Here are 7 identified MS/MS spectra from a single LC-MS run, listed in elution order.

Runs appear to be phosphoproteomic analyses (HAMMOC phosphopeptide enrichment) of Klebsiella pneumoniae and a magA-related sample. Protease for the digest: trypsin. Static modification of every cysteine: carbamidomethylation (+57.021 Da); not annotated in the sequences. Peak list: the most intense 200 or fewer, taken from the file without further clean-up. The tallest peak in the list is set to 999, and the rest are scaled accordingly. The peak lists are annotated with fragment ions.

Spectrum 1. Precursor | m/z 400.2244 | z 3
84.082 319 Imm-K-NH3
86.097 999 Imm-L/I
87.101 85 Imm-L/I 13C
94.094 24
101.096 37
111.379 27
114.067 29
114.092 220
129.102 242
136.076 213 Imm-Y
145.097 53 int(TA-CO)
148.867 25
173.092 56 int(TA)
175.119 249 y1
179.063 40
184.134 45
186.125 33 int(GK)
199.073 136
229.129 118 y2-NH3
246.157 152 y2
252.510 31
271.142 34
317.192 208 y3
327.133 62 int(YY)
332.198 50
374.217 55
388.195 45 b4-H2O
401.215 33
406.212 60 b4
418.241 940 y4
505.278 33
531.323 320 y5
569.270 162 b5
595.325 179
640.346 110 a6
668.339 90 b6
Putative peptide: GGKYYVITAAR
Estimated probability: 0.99
Modified residues: none
Residues whose order the peaks leave open: G1-Y4

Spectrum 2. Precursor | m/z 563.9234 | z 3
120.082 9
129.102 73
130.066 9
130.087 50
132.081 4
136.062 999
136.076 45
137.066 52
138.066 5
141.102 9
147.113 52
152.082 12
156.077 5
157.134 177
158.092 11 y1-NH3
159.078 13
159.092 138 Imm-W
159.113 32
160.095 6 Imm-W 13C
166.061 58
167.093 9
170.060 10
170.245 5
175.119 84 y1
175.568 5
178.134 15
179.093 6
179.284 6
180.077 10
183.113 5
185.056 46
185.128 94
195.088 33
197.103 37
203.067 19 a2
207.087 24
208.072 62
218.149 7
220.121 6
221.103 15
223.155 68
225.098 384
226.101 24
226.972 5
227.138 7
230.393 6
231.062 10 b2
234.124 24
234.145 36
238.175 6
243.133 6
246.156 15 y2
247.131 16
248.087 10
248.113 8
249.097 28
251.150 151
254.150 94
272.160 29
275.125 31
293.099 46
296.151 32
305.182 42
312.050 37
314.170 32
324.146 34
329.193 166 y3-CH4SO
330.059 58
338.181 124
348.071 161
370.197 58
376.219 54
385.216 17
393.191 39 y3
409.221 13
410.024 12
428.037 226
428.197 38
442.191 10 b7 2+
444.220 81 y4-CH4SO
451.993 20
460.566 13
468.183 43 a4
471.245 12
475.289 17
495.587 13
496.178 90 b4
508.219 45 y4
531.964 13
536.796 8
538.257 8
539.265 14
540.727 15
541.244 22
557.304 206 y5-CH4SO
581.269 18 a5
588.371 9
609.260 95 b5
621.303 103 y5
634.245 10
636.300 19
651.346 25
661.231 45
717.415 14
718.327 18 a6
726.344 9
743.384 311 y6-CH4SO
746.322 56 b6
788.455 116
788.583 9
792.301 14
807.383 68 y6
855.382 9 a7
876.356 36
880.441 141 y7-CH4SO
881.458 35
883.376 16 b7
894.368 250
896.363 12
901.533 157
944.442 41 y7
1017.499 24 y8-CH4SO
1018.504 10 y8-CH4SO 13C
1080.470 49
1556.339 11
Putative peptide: DDQHLHHWLDM(+15.99)AR
Estimated probability: 0.90
Modified residues: oxidation on M11
Residues whose order the peaks leave open: Q3-H4
Likely co-fragmented peptide: SHLAELVASAK/2 at m/z 563.32, with 147.113 y1, 218.149 y2, 225.098 b2, 305.182 y3, 338.181 b3, 376.219 y4, 409.221 b4, 475.289 y5, 588.371 y6, 651.346 b6, 717.415 y7, 788.455 y8, 901.533 y9

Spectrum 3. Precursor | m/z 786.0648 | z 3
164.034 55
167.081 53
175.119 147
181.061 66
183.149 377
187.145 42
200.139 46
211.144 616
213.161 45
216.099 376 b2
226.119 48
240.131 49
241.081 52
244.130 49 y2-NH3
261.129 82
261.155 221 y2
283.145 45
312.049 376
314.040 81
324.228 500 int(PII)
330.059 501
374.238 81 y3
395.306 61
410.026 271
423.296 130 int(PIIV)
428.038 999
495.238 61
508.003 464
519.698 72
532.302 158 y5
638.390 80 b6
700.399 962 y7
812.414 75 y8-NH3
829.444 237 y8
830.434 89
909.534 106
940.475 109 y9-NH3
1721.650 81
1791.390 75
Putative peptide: SQPIIVVDGSGM(+15.99)QAQEPASALNK
Estimated probability: 0.90
Modified residues: oxidation on M12
Residues whose order the peaks leave open: S1-Q2, P3-V6, V7-Q15, P17-A18, S19-A20, N22-K23

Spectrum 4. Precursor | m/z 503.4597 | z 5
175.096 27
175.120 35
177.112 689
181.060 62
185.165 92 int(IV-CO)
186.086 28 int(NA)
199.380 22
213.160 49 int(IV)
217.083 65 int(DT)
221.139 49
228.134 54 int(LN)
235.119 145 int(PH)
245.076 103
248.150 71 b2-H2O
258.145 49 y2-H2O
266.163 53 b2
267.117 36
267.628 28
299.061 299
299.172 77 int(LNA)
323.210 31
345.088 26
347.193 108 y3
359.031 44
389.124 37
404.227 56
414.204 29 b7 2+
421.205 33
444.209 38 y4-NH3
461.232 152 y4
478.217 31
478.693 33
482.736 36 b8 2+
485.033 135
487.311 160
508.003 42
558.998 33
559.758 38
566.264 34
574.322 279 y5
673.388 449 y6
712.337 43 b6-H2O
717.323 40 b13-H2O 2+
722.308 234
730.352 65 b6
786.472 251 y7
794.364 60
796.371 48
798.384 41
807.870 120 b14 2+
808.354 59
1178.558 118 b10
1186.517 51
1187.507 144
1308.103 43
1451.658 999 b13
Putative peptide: HKAEYTPHVDTGDYIIVLNAEK
Estimated probability: 0.99
Modified residues: none
Residues whose order the peaks leave open: H1-K2, A3-T6, V9-D10, T11-D13, A20-K22

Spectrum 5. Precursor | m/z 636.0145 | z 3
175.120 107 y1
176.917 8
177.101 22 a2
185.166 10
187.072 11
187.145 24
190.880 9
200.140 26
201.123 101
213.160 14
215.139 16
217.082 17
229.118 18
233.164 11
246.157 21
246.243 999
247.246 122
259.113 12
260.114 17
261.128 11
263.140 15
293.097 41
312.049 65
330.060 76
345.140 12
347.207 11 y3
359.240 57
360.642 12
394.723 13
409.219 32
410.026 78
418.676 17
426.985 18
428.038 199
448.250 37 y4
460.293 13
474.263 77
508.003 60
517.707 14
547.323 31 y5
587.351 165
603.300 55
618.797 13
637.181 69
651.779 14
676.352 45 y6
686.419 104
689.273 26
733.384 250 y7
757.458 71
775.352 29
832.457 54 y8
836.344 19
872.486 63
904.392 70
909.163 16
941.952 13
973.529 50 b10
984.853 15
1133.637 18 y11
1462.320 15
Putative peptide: GFIGIDGISLTVGEVTATR
Estimated probability: 0.99
Modified residues: none
Residues whose order the peaks leave open: G1-I8, S9-L10, A17-T18

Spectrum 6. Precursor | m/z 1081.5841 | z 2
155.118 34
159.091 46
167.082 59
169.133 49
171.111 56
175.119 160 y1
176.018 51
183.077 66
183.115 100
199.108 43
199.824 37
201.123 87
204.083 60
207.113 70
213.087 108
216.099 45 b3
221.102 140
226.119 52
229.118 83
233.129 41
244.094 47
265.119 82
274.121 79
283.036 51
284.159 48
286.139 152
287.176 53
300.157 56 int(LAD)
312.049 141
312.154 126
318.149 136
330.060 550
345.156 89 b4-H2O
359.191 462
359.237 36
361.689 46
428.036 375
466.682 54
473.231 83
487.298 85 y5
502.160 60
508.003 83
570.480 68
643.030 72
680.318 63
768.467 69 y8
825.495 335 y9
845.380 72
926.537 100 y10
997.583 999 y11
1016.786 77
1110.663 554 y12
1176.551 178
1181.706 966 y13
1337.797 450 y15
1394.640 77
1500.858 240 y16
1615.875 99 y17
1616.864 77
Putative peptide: GASFLADYGVAIATGPLAGLAAR
Estimated probability: 0.99
Modified residues: none
Residues whose order the peaks leave open: G1-S3, F4-A6, G9-V10, P16-A18, G19-A22

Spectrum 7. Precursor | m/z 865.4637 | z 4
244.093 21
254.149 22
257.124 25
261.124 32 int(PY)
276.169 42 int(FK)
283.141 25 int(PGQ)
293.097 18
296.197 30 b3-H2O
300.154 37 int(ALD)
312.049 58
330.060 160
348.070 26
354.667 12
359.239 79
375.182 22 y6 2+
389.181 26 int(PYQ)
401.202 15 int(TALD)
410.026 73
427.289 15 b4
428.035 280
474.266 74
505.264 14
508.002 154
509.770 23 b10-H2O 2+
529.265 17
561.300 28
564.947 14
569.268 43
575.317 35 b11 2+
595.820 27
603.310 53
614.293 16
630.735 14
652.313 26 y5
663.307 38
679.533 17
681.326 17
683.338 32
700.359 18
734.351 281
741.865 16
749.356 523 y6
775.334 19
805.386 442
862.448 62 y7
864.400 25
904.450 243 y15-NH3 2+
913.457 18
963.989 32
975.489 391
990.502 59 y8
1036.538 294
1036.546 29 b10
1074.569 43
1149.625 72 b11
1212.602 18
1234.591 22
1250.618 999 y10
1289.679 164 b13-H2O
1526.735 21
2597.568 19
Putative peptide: VTLLVGHDSNIASLLTALDFKPYQLPGQYER
Estimated probability: 0.90
Modified residues: none
Residues whose order the peaks leave open: V1-L4, V5-N10, A12-K21, P22-Y23, G27-R31
Likely co-fragmented peptide: ASGGNSILSELSNECVAVAMEDALR/3 at m/z 865.08, with 359.239 y3, 474.266 y4, 603.310 y5, 700.359 b8, 734.351 y6, 805.386 y7, 975.489 y9, 1074.569 y10, 1234.591 y11